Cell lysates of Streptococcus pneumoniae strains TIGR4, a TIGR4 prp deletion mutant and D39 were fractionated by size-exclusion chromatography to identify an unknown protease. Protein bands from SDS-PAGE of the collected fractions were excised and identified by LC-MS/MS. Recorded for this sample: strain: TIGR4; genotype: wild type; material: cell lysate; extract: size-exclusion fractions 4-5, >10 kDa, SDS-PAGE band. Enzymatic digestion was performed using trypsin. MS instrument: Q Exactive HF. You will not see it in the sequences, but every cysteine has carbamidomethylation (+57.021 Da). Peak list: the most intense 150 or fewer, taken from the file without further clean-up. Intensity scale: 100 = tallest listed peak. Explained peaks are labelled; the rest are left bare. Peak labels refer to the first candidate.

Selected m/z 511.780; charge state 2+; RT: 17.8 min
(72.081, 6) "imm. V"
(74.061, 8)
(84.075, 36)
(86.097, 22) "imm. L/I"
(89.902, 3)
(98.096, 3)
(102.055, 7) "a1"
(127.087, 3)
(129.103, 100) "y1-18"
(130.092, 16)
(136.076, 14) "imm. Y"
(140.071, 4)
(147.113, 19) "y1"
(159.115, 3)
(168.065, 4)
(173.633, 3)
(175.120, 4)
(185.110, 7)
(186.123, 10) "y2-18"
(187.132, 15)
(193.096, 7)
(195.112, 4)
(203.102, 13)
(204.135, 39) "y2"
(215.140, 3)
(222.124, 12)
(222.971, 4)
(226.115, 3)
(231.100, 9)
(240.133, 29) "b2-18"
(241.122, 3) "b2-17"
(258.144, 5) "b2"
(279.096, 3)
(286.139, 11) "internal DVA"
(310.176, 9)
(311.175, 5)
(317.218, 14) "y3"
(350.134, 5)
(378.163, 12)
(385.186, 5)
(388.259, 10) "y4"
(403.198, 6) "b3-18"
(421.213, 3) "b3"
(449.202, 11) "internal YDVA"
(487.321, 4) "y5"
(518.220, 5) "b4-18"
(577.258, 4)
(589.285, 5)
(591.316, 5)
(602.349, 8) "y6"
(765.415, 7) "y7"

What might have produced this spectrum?
  EKYDVAIGK: 0.99

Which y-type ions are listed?
y1, y2, y3, y4, y5, y6 and y7.

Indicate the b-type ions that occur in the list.
b2 and b3.

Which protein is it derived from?
Dihydrolipoyl dehydrogenase (lpdA, A0A0H2ZLP5, Streptococcus pneumoniae), residues 461 to 469.